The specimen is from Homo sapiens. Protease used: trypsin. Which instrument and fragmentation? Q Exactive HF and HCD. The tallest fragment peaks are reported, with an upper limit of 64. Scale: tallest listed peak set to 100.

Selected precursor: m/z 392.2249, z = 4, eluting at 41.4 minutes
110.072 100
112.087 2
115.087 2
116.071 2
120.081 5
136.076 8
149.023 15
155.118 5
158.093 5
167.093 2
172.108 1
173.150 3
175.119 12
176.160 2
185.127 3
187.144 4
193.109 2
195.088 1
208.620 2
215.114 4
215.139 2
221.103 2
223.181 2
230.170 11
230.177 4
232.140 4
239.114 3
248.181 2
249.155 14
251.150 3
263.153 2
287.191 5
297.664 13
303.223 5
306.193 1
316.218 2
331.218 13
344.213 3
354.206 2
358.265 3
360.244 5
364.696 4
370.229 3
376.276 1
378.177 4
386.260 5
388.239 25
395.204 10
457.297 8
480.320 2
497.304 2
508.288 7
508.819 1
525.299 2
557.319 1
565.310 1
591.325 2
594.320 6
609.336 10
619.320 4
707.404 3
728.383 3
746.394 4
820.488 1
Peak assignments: 175.119 is y1 | 232.140 is y2 | 395.204 is y3 | 508.288 is y4 | 609.336 is y5 | 746.394 is y6 | 331.218 is b1 | 388.239 is b2 | 525.299 is b3 | 263.153 is b3^2 | 594.320 is b4 | 297.664 is b4^2 | 707.404 is b5 | 354.206 is b5^2 | 820.488 is b6 | 158.093 is y1-17 | 215.114 is y2-17 | 378.177 is y3-17 | 591.325 is y5-18 | 728.383 is y6-18 | 364.696 is y6-18^2 | 370.229 is b2-18 | 303.223 is a1 | 360.244 is a2 | 497.304 is a3 | 167.093 is internal GH-28 | 187.144 is internal TL-28 | 195.088 is internal GH | 215.139 is internal TL | 221.103 is internal HT-18 | 239.114 is internal HT | 251.150 is internal LH | 110.072 is imm H | 112.087 is imm R-17 | 136.076 is imm Y | 230.170 is intact tag
Candidate: (tmt)-TGHS(-h2o)LLHTLYGR
Est. probability: 90%
Modifications: a TMT 6/10/11-plex tag on the N-terminus and dehydration on S4; Explained intensity: 74%; Backbone bonds with an ion: 11 of 11; Taxon: Homo sapiens